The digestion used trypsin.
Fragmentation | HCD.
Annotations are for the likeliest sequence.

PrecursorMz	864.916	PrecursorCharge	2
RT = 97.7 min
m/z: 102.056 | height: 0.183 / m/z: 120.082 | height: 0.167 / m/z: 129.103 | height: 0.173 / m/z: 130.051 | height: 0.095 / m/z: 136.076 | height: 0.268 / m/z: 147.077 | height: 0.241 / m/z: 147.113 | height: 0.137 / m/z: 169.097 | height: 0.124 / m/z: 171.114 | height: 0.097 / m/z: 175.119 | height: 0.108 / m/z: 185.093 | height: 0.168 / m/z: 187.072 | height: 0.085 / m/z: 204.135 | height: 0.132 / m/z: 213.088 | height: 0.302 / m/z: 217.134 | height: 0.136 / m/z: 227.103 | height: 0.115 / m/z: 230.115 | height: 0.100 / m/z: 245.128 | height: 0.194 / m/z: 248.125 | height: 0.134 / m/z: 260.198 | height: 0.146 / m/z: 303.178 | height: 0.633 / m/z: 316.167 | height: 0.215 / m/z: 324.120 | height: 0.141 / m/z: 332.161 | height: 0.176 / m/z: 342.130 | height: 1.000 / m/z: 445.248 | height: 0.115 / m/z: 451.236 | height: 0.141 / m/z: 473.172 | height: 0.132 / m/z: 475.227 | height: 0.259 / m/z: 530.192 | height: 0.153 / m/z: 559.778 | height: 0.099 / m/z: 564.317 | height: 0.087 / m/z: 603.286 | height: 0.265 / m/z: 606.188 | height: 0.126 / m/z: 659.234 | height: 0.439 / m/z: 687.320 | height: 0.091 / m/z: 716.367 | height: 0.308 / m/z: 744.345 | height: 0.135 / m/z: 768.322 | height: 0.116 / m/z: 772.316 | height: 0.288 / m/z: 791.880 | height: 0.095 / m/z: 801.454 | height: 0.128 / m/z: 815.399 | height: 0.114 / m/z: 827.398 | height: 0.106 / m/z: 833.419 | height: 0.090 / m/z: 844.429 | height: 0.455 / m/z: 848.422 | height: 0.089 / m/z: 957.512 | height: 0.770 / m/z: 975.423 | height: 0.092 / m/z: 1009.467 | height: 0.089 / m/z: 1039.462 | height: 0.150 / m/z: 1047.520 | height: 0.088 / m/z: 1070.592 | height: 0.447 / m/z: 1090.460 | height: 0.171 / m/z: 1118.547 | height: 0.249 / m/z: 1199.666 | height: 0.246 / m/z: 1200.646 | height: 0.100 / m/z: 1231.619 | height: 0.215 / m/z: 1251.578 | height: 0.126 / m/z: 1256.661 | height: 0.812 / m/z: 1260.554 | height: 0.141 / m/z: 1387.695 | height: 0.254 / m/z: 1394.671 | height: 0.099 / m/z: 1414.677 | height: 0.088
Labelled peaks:
y(1)+: 175.119
y(2)+: 303.178
y(4)+: 475.227
y(5)+: 603.286
y(6)+: 716.367
y(7)+: 844.429
y(8)+: 957.512
y(9)+: 1070.592
y(11)+: 1256.661
y(12)+: 1387.695
b(2)+: 213.088
b(3)+: 342.130
b(4)+: 473.172
b(5)+: 530.192
b(6)+: 659.234
b(7)+: 772.316
y(7)-NH3+: 827.398
b(3)-H2O+: 324.120
a(2)+: 185.093
int GE: 187.072
int PE: 227.103
immonium E: 102.056
Potential peptides:
#1 DPEMGEIIQLQGDQR	confident, 99%
Modifications: none
Molecular formula: C71H117N21O27S
Calculated mass: 1727.8148 Da
Explained intensity: 56%
Bonds covered: 12 of 14
Order not fixed by the main ion series: D1-P2, G12-D13